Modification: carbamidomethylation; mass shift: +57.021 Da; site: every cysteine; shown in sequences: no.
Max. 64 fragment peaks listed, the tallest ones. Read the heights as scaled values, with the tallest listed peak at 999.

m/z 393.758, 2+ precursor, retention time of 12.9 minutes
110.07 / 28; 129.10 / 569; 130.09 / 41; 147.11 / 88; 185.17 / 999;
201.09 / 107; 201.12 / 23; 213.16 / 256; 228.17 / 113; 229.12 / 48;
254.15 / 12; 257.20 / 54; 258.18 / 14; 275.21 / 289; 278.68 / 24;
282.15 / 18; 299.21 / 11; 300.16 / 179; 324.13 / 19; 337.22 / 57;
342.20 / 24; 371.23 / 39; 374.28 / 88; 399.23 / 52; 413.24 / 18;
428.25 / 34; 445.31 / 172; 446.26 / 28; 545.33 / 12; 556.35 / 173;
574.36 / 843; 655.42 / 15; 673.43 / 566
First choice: IVEAVKK [99%]
Modifications: none; Formula: C36H67N9O10; Precursor neutral mass: 785.501 Da
Matched peaks:
m/z 147.11: y1
m/z 275.21: y2
m/z 374.28: y3
m/z 445.31: y4
m/z 574.36: y5
m/z 673.43: y6
m/z 337.22: y6²⁺
m/z 213.16: b2
m/z 342.20: b3
m/z 413.24: b4
m/z 129.10: y1-H2O
m/z 130.09: y1-NH3
m/z 257.20: y2-H2O
m/z 258.18: y2-NH3
m/z 556.35: y5-H2O
m/z 278.68: y5-H2O²⁺
m/z 655.42: y6-H2O
m/z 185.17: a2
m/z 201.09: internal EA
m/z 201.12: internal VE-CO
m/z 228.17: internal VK
m/z 229.12: internal VE
m/z 282.15: internal VEA-H2O
m/z 299.21: internal AVK
m/z 300.16: internal VEA
m/z 399.23: internal VEAV
m/z 428.25: internal EAVK

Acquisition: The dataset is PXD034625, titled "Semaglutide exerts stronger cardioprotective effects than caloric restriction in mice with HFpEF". The sample under study is from Mus musculus. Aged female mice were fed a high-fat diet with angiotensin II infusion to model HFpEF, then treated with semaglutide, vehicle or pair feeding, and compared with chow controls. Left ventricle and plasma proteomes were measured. Sample details: material: blood plasma. The protease used was trypsin. MS2 fragmentation method: HCD.